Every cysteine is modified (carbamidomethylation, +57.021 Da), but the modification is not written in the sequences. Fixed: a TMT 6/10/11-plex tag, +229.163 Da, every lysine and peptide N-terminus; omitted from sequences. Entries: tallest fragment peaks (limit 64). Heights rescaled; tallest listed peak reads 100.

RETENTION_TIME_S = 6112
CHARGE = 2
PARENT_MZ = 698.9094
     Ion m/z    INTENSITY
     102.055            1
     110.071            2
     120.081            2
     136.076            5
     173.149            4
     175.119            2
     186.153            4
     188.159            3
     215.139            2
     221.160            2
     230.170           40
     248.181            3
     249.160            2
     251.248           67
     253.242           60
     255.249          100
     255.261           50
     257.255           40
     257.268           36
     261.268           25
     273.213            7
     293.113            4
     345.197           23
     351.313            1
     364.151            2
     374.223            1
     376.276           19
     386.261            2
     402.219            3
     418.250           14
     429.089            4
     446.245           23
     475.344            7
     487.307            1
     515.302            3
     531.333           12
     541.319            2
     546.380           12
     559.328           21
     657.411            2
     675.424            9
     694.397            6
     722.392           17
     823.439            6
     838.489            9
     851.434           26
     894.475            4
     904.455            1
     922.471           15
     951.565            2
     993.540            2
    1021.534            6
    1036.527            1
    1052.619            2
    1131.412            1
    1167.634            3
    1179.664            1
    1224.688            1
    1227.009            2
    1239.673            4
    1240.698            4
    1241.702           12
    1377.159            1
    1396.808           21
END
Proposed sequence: DTLYEAVK
Confidence: 99%
Competing matches: none close
Mods: only the fixed ones
Molecular formula: C58[13C]8H107N11[15N]2O19
Error: +1.9 ppm
Explained intensity: 40%
Source protein: Ribosomal protein (A0A3Q2CH23)
Position in protein: 7-14
Protein's organism: Cyprinodon variegatus
Observed mass: 1395.804 Da
Peaks accounted for:
whole tag	230.170
b5	851.434
b2	446.245
b1	345.197
b3	559.328
parent	1396.808
y1	376.276
b4	722.392
b6	922.471
a2	418.250
a3	531.333
y3	546.380
y4	675.424
y5	838.489
y2	475.344
b7	1021.534
a5	823.439
a4	694.397
imm(Y)	136.076
a6	894.475
internal YEA	364.151
y4-H2O	657.411
y6	951.565
a7	993.540
b3-H2O	541.319
y7	1052.619
b6-H2O	904.455
imm(E)	102.055

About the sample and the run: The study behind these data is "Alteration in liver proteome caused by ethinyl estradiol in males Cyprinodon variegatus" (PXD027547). Species of origin: Cyprinodon variegatus. Sample details: run type: fraction series; material: liver; sex: male; TMT mix: 5 ethinyl estradiol 100 ng/L pools and 5 solvent control (DMSO) pools; time: 7 days exposure. The proteins underwent trypsin digestion. The instrument was LTQ Orbitrap Elite.